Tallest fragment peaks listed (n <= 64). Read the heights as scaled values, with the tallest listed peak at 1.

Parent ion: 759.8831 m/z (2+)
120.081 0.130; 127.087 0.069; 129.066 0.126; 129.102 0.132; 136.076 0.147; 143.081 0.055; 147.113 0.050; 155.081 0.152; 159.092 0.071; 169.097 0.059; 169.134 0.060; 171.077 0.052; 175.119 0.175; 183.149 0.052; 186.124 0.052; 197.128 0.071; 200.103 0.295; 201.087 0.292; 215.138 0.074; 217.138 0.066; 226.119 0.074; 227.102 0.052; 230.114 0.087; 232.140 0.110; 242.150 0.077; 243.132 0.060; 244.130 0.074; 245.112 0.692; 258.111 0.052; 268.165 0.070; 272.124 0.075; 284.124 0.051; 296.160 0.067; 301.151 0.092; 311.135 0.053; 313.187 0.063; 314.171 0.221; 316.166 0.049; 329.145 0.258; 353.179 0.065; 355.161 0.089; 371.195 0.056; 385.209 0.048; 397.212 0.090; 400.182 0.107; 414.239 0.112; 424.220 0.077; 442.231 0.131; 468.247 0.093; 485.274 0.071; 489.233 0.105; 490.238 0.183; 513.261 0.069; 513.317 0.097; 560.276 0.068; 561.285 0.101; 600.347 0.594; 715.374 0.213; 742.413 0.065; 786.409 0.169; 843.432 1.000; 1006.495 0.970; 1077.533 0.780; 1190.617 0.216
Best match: GAAELAYGADSPALGR - secure
Molecular formula: C65H103N19O23; Calculated mass: 1517.7474 Da; Explained intensity: 65%; Backbone bonds with an ion: 12 of 15; Protein match: Aspartate aminotransferase (AAT1, A0ABP0CMN4)
Identified fragments:
120.081 0.130 unassigned; 127.087 0.069 unassigned; 129.066 0.126 b2; 129.102 0.132 unassigned; 136.076 0.147 imm. Y; 143.081 0.055 int. AA; 147.113 0.050 unassigned; 155.081 0.152 unassigned; 159.092 0.071 unassigned; 169.097 0.059 int. PA; 169.134 0.060 unassigned; 171.077 0.052 unassigned; 175.119 0.175 y1; 183.149 0.052 unassigned; 186.124 0.052 unassigned; 197.128 0.071 unassigned; 200.103 0.295 b3; 201.087 0.292 int. AE; 215.138 0.074 int. EL-CO; 217.138 0.066 unassigned; 226.119 0.074 unassigned; 227.102 0.052 unassigned; 230.114 0.087 unassigned; 232.140 0.110 y2; 242.150 0.077 int. ALG; 243.132 0.060 int. EL; 244.130 0.074 unassigned; 245.112 0.692 unassigned; 258.111 0.052 unassigned; 268.165 0.070 unassigned; 272.124 0.075 int. AAE; 284.124 0.051 unassigned; 296.160 0.067 int. AEL-H2O; 301.151 0.092 a4; 311.135 0.053 b4-H2O; 313.187 0.063 unassigned; 314.171 0.221 int. AEL; 316.166 0.049 unassigned; 329.145 0.258 b4; 353.179 0.065 unassigned; 355.161 0.089 unassigned; 371.195 0.056 unassigned; 385.209 0.048 int. AAEL; 397.212 0.090 unassigned; 400.182 0.107 unassigned; 414.239 0.112 unassigned; 424.220 0.077 b5-H2O; 442.231 0.131 b5; 468.247 0.093 unassigned; 485.274 0.071 unassigned; 489.233 0.105 unassigned; 490.238 0.183 unassigned; 513.261 0.069 unassigned; 513.317 0.097 y5; 560.276 0.068 unassigned; 561.285 0.101 unassigned; 600.347 0.594 y6; 715.374 0.213 y7; 742.413 0.065 unassigned; 786.409 0.169 y8; 843.432 1.000 y9; 1006.495 0.970 y10; 1077.533 0.780 y11; 1190.617 0.216 y12

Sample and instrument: In terms of species, the sample is from Sporothrix sp. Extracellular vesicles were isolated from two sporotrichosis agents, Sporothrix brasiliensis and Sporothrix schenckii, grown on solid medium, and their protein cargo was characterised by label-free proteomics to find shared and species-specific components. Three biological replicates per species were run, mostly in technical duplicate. The peptides come from proteins digested with trypsin. The spectra come from Orbitrap Exploris 480, and fragmentation was by HCD.